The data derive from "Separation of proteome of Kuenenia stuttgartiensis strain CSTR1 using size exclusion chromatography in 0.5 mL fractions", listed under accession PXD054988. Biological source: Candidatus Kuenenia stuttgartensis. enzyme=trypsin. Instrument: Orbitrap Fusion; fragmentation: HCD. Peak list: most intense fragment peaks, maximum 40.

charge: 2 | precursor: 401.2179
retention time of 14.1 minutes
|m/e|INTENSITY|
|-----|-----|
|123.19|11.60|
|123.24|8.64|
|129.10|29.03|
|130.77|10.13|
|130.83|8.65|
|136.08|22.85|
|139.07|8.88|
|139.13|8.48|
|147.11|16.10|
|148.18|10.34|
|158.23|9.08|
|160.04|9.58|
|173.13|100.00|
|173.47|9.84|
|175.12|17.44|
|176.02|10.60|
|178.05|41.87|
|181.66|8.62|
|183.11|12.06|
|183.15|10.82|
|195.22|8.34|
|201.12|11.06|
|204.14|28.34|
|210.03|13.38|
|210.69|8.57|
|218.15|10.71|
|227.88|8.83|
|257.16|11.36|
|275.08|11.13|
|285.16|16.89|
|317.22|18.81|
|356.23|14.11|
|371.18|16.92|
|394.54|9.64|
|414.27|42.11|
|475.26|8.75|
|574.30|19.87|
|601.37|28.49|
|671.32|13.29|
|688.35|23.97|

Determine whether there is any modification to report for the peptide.
Yes, the peptide is modified: carbamidomethylation on C3.

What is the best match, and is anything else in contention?
INC(+57.02)PIGK
ID confidence: very strong, 99%
Alternative assignments: none

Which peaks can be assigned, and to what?
129.10 y1-H2O, 147.11 y1, 204.14 y2, 317.22 y3, 371.18 int C(+57.02)PI, 414.27 y4, 574.30 y5, 671.32 y6-NH3, 688.35 y6